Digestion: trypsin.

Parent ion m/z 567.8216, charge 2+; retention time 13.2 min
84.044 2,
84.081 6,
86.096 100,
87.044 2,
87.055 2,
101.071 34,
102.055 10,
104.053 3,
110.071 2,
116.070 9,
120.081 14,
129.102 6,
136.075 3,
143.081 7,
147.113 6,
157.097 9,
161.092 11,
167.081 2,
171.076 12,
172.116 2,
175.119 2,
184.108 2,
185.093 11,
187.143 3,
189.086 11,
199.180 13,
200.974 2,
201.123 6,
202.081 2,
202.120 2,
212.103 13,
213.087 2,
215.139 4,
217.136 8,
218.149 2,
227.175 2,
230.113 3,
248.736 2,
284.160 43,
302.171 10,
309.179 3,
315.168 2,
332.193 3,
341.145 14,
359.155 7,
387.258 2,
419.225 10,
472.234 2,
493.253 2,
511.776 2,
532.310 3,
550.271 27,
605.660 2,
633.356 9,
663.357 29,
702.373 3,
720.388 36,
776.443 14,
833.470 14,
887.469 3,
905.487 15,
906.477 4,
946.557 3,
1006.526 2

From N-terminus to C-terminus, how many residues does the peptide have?
The peptide is 11 residues long.

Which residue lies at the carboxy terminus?
Lysine, symbol K.

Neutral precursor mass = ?
A neutral mass of 1133.629 Da follows from (m/z − 1.00728) × 2.

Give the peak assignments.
[(147.113, "y(1) +K"), (720.388, "y(7)"), (833.470, "y(8) +I"), (946.557, "y(9) +I"), (189.086, "b(2) +TS"), (302.171, "b(3) +I"), (129.102, "y(1)-H2O"), (702.373, "y(7)-H2O"), (171.076, "b(2)-H2O"), (284.160, "b(3)-H2O"), (161.092, "a(2)"), (187.143, "int(LT-CO)"), (199.180, "int(II-CO)"), (201.123, "int(SI)"), (215.139, "int(LT)"), (227.175, "int(II)"), (84.081, "K-NH3 immonium"), (86.096, "L/I immonium"), (87.055, "N immonium")]

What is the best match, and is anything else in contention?
* TSIIGSTNLTK (98%)
Another precursor seems to contribute: STLISTISNAK/2 at m/z 567.82, with y(2) 218.149, y(3) 332.193, y(4) 419.225, y(5) 532.310, y(6) 633.356